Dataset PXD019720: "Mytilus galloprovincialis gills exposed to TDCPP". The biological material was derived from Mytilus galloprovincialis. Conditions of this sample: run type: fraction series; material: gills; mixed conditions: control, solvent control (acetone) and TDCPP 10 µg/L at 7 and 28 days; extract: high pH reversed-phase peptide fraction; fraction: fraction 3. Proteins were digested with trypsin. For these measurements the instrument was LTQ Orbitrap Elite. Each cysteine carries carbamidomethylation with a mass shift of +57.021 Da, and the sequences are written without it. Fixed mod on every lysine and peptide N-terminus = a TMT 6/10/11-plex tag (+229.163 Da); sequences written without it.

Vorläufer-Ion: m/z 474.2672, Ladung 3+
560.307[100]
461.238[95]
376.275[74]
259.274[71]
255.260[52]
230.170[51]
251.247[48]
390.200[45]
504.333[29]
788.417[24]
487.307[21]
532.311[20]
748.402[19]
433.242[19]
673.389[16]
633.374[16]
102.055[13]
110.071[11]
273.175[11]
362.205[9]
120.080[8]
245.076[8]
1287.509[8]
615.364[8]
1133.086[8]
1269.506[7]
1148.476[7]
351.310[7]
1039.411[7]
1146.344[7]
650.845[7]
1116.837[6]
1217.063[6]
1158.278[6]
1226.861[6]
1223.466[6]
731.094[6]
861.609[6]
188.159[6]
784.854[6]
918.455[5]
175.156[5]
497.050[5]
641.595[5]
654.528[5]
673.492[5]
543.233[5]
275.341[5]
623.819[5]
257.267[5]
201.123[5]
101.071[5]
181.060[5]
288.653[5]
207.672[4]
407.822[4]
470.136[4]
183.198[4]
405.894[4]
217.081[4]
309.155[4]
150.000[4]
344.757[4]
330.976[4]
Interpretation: CAVLDEQK
Confidence: almost certain
PTMs: only the fixed ones
Formula: C55[13C]8H107N13[15N]2O19S
Theoretical neutral mass: 1419.7797 Da
Error: +0.0 ppm
Share of listed intensity explained: 58%
Measured neutral mass: 1419.780 Da
Residues whose order the peaks leave open: none
Fragment assignments:
mz,ion
101.07,imm(Q)
102.06,imm(E)
217.08,internal DE-CO
230.17,whole tag
245.08,internal DE
362.21,a1
376.28,y1
390.20,b1
433.24,a2
461.24,b2
487.31,y2-NH3
504.33,y2
532.31,a3
560.31,b3
615.36,y3-H2O
633.37,y3
673.39,b4
748.40,y4
788.42,b5